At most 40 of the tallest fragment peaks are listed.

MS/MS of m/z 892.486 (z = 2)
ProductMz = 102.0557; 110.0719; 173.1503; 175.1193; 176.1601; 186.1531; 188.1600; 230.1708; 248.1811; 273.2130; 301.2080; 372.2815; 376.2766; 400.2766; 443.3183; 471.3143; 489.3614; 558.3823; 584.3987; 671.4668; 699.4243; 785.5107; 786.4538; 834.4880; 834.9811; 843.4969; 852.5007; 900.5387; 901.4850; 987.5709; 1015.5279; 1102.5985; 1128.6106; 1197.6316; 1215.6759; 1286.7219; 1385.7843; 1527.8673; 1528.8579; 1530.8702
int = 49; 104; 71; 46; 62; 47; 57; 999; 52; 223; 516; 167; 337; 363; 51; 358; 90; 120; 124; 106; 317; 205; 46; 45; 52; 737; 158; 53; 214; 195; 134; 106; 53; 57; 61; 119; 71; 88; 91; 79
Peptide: [TMT6plex]-AVALDSDNIS[Phospho]LK[TMT6plex]
Posterior probability: 99%
Other possibilities: -
Chemical formula: C69[13C]8H133N16[15N]2O27P
Monoisotopic mass: 1782.9534 Da
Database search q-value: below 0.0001
Observed mass: 1782.957 Da
Order not shown by the fragments: none
Fragment matches:
230.1708: intact tag
273.2130: a1
301.2080: b1
372.2815: a2
376.2766: y1
400.2766: b2
443.3183: a3
471.3143: b3
489.3614: y2
558.3823: y3-H3PO4
584.3987: b4
671.4668: y4-H3PO4
699.4243: b5
785.5107: y5-H3PO4
786.4538: b6
843.4969: precursor-H3PO4^2
900.5387: y6-H3PO4
901.4850: b7
987.5709: y7-H3PO4
1015.5279: b8
1102.5985: y8-H3PO4
1128.6106: b9
1197.6316: b10-H3PO4
1215.6759: y9-H3PO4
1286.7219: y10-H3PO4
1385.7843: y11-H3PO4

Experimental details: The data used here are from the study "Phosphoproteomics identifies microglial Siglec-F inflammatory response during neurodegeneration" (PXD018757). Taxon: Mus musculus. Sample conditions: method: TMT labelled, phosphopeptide enrichment, LC-MS/MS. The protease here was trypsin. Fragmentation: HCD.